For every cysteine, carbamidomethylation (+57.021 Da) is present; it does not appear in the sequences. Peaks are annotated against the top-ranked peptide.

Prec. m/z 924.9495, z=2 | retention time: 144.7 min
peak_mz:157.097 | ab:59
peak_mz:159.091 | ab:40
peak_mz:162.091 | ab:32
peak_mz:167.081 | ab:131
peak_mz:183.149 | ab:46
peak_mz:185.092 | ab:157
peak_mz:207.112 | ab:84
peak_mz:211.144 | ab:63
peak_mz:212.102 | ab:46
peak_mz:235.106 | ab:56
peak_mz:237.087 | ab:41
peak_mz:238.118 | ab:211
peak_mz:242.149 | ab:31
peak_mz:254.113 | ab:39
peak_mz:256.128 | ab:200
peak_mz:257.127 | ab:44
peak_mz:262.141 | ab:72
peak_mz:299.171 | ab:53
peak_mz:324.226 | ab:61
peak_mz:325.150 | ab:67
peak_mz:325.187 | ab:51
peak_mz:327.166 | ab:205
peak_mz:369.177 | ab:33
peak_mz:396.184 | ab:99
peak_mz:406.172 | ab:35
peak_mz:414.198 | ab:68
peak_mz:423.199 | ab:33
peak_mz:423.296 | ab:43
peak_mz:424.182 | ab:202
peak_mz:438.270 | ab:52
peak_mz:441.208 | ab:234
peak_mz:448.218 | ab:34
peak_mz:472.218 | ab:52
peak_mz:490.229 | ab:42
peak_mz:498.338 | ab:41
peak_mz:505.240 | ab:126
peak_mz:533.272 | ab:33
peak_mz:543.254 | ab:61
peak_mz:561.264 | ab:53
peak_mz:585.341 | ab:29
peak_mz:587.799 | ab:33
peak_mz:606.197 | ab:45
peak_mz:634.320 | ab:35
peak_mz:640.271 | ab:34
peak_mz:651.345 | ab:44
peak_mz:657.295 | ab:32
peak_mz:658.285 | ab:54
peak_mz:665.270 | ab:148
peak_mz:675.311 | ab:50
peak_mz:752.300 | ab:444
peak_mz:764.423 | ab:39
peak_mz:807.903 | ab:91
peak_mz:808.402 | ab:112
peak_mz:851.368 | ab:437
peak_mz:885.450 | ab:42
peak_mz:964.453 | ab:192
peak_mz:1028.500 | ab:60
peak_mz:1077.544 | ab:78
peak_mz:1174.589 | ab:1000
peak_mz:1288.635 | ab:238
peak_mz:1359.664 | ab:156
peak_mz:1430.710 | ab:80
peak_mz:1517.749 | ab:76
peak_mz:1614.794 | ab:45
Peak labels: 262.14 (y2+ +DK) | 448.22 (y3+ +W) | 505.24 (y4+ +G) | 665.27 (y5+ +C) | 752.30 (y6+ +S) | 851.37 (y7+ +V) | 964.45 (y8+ +I) | 1077.54 (y9+ +L) | 1174.59 (y10+ +P) | 587.80 (y10++) | 1288.64 (y11+ +N) | 1359.66 (y12+ +A) | 1430.71 (y13+ +A) | 1517.75 (y14+ +S) | 1614.79 (y15+ +P) | 807.90 (y15++) | 235.11 (b2+ +FS) | 490.23 (b5+ +PSA) | 561.26 (b6+ +A) | 675.31 (b7+ +N) | 885.45 (b9+ +PL) | 472.22 (b5-H2O+) | 543.25 (b6-H2O+) | 657.30 (b7-H2O+) | 658.29 (b7-NH3+) | 207.11 (a2+) | 533.27 (a6+) | 157.10 (int. SP-CO) | 167.08 (int. SP-H2O) | 183.15 (int. PL-CO) | 185.09 (int. SP) | 211.14 (int. PL) | 212.10 (int. NP) | 238.12 (int. PSA-H2O) | 256.13 (int. PSA) | 324.23 (int. PLI) | 325.19 (int. NPL) | 327.17 (int. PSAA) | 423.30 (int. PLIV) | 438.27 (int. NPLI) | 441.21 (int. PSAAN) | 159.09 (imm W) | 808.40 (y15++ isotope)
Best hit: FSPSAANPLIVSCGWDK
Conf.: 0.99
Next best: none found
Calculated mass: 1847.8876 Da
Cleavages seen: 14 of 16
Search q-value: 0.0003
Residues whose order the peaks leave open: F1-S2, D16-K17

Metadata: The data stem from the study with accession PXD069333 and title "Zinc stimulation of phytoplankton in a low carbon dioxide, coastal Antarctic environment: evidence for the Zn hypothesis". The proteins had been digested by trypsin. For these measurements the instrument was Orbitrap Fusion.